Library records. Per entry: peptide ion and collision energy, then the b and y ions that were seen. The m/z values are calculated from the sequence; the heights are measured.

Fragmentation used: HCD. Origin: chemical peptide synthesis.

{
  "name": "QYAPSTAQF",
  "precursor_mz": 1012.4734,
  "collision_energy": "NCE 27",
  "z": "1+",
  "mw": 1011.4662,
  "mz": [292.129, 294.145, 363.166, 648.299, 650.314, 719.336, 721.352, 847.394],
  "relInt": [0.07, 0.13, 0.17, 0.03, 1.00, 0.08, 0.30, 0.06],
  "assignment": ["b(2)", "y(2)", "b(3)", "b(6)", "y(6)", "b(7)", "y(7)", "b(8)"]
}

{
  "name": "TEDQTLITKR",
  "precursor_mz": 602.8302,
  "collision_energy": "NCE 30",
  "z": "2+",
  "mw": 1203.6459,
  "mz": [175.119, 231.098, 303.214, 346.124, 404.262, 430.272, 474.183, 487.785, 517.346, 552.306, 575.231, 630.430, 688.315, 731.477, 859.536, 974.563, 1103.605],
  "relInt": [0.25, 0.65, 0.05, 0.28, 0.42, 0.21, 0.09, 0.66, 0.42, 0.19, 0.09, 0.54, 0.03, 0.82, 0.34, 1.00, 0.04],
  "assignment": ["y(1)", "b(2)", "y(2)", "b(3)", "y(3)", "y(7)++", "b(4)", "y(8)++", "y(4)", "y(9)++", "b(5)", "y(5)", "b(6)", "y(6)", "y(7)", "y(8)", "y(9)"]
}

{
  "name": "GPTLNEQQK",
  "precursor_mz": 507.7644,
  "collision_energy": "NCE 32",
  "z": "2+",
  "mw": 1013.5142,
  "mz": [147.113, 155.081, 256.129, 275.171, 369.213, 380.203, 403.230, 430.727, 479.254, 532.273, 612.299, 646.315, 740.357, 759.400, 860.447, 868.416],
  "relInt": [0.28, 0.37, 0.41, 0.14, 0.04, 0.05, 0.08, 0.02, 0.31, 0.21, 0.03, 1.00, 0.02, 0.67, 0.74, 0.03],
  "assignment": ["y(1)", "b(2)", "b(3)", "y(2)", "b(4)", "y(6)++", "y(3)", "y(7)++", "y(8)++", "y(4)", "b(6)", "y(5)", "b(7)", "y(6)", "y(7)", "b(8)"]
}

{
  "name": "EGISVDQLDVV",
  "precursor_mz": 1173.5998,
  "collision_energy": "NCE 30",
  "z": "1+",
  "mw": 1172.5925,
  "mz": [187.071, 300.155, 387.187, 486.256, 601.283, 729.341, 842.425, 957.452],
  "relInt": [0.29, 0.60, 0.37, 0.16, 0.47, 0.65, 0.41, 1.00],
  "assignment": ["b(2)", "b(3)", "b(4)", "b(5)", "b(6)", "b(7)", "b(8)", "b(9)"]
}

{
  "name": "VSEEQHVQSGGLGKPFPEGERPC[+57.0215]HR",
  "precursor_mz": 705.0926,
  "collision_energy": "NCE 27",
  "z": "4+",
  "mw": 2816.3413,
  "mz": [691.325, 703.353, 749.040, 783.883, 877.754, 906.765],
  "relInt": [1.00, 0.20, 0.20, 0.10, 0.20, 0.20],
  "assignment": ["y(11)++", "y(19)+++", "y(20)+++", "y(13)++", "y(23)+++", "y(24)+++"]
}